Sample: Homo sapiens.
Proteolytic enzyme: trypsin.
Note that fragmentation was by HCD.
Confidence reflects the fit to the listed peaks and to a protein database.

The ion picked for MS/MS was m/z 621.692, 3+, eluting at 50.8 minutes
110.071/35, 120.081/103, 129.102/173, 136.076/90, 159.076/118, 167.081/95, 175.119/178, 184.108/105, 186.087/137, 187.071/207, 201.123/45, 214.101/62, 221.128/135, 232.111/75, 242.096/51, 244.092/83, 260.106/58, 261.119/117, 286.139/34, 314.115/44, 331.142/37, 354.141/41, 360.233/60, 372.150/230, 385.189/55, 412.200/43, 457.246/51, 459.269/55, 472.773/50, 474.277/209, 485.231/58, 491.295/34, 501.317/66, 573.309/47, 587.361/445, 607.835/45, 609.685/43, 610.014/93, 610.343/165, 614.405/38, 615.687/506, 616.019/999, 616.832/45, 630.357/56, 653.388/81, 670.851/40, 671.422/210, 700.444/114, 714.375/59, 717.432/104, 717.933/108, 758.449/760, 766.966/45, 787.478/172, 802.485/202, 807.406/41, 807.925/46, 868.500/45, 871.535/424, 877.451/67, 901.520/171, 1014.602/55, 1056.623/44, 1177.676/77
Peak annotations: 175.119 [y1 +R], 360.233 [y3 +GK], 474.277 [y4 +N], 587.361 [y5 +L], 700.444 [y6 +I], 787.478 [y7 +S], 901.520 [y8 +N], 1014.602 [y9 +L], 1177.676 [y10 +Y], 653.388 [y11(2+) +K], 717.432 [y12(2+) +K], 766.966 [y13(2+) +V], 802.485 [y14(2+) +A], 260.106 [b2 +QM], 331.142 [b3 +A], 457.246 [y4-NH3], 758.449 [y13-NH3(2+)], 242.096 [b2-H2O], 314.115 [b3-NH3], 412.200 [b4-H2O], 472.773 [b8-H2O(2+)], 573.309 [b10-H2O(2+)], 232.111 [a2], 615.687 [precursor-H2O(3+)], 616.019 [precursor-NH3(3+)], 201.123 [SI internal], 136.076 [Y immonium], 717.933 [y12(2+) M+1]
Top candidate: QMAVKKYLNSILNGKR
Conf.: very high, 99%
Formula: C82H143N25O22S; Backbone bonds with an ion: 13 of 15; From protein: VIP peptides (VIP, P01282); Position in protein: 140-155; Taxon: Homo sapiens